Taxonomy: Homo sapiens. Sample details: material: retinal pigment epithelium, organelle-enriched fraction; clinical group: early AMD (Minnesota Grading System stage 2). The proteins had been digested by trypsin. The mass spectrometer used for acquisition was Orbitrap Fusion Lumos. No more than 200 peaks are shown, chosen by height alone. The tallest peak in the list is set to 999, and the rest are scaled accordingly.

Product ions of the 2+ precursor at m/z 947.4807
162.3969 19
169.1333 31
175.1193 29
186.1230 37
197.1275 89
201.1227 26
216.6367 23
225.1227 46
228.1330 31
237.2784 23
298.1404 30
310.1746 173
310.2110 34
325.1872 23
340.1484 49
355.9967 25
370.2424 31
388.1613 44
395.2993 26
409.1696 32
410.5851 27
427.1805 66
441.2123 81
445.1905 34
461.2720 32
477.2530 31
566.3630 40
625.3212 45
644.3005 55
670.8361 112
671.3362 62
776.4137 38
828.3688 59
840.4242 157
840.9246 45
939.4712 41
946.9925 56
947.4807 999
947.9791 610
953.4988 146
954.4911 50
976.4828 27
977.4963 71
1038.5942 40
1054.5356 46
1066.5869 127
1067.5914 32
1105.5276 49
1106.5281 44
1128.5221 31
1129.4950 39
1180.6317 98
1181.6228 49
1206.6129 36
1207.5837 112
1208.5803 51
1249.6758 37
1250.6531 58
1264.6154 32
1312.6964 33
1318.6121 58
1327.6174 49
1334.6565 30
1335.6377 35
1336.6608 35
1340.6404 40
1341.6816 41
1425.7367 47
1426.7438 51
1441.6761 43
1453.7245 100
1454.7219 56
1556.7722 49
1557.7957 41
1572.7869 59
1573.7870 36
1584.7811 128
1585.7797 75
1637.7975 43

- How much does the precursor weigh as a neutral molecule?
  1892.947 Da, obtained as 2 × (m/z − 1.00728).

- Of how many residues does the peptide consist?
  The peptide has 16 residues.

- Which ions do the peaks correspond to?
  internal PV-CO (169.1333) | internal PV (197.1275) | internal LN (228.1330) | y2 (310.1746) | internal PVL (310.2110) | internal LNC[Carbamidomethyl] (388.1613) | y3 (441.2123) | b9++ (477.2530) | b6 (644.3005) | b12++ (670.8361) | b12++ 13C (671.3362) | y6 (828.3688) | b8 (840.4242) | prec++ (947.4807) | prec++ 13C (947.9791) | b9 (953.4988) | a10 (1038.5942) | y8 (1054.5356) | b10 (1066.5869) | b10 13C (1067.5914) | b11 (1180.6317) | y10 (1250.6531) | b12 (1340.6404) | a13 (1425.7367) | a13 13C (1426.7438) | b13 (1453.7245) | b13 13C (1454.7219) | a14 (1556.7722) | b14 (1584.7811) | b14 13C (1585.7797)

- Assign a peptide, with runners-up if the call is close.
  {"VDREGSPVLLNC[Carbamidomethyl]LMYK": "high, 99%"}
Probably co-isolated: ELDSLQTEAESLDNTVK, 2+, precursor 946.46. Ions: b4 (445.1905) | y4 (461.2720) | y7 (776.4137) | y9 (976.4828) | y10 (1105.5276)